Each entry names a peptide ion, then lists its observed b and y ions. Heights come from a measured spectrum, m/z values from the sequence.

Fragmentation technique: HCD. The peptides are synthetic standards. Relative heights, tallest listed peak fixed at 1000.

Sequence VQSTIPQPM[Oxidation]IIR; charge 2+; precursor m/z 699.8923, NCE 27
m=175.1190 i=20 "y1", m=228.1343 i=220 "b2", m=315.1663 i=50 "b3",
m=416.2140 i=50 "b4", m=435.7469 i=60 "y7++", m=492.2890 i=10 "y8++",
m=529.2980 i=80 "b5", m=645.3752 i=70 "y5", m=650.3581 i=10 "y11++",
m=773.4338 i=10 "y6", m=870.4866 i=1000 "y7", m=983.5707 i=50 "y8",
m=1084.6183 i=50 "y9", m=1171.6504 i=230 "y10"

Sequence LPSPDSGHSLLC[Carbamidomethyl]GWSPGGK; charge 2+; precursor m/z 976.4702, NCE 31
m=147.1128 i=50 "y1", m=204.1343 i=90 "y2", m=211.1441 i=100 "b2",
m=261.1557 i=120 "y3", m=298.1761 i=70 "b3", m=358.2085 i=1000 "y4",
m=445.2405 i=340 "y5", m=510.2558 i=50 "b5", m=597.2878 i=20 "b6",
m=631.3198 i=30 "y6", m=649.8192 i=10 "y12++", m=654.3093 i=20 "b7",
m=688.3413 i=110 "y7", m=721.8459 i=40 "y14++", m=791.3682 i=60 "b8",
m=797.8696 i=30 "b15++", m=827.8857 i=240 "y16++", m=848.3719 i=150 "y8",
m=871.4017 i=100 "y17++", m=878.4003 i=60 "b9", m=919.9282 i=150 "y18++",
m=961.4560 i=90 "y9", m=991.4843 i=70 "b10", m=1074.5400 i=70 "y10",
m=1104.5684 i=80 "b11", m=1161.5721 i=110 "y11", m=1264.5990 i=50 "b12",
m=1321.6205 i=30 "b13", m=1355.6525 i=20 "y13", m=1442.6846 i=40 "y14",
m=1507.6998 i=50 "b14", m=1594.7318 i=60 "b15", m=1654.7642 i=30 "y16",
m=1741.7963 i=40 "y17"

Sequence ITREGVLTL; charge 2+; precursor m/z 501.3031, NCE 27
m=132.1019 i=240 "y1", m=215.1390 i=160 "b2", m=233.1496 i=600 "y2",
m=328.6899 i=10 "b6++", m=346.2336 i=30 "y3", m=371.2401 i=110 "b3",
m=385.2320 i=40 "b7++", m=435.7558 i=160 "b8++", m=500.2827 i=20 "b4",
m=557.3042 i=40 "b5", m=656.3726 i=450 "b6", m=769.4567 i=1000 "b7",
m=787.4672 i=50 "y7", m=870.5043 i=360 "b8", m=888.5149 i=90 "y8"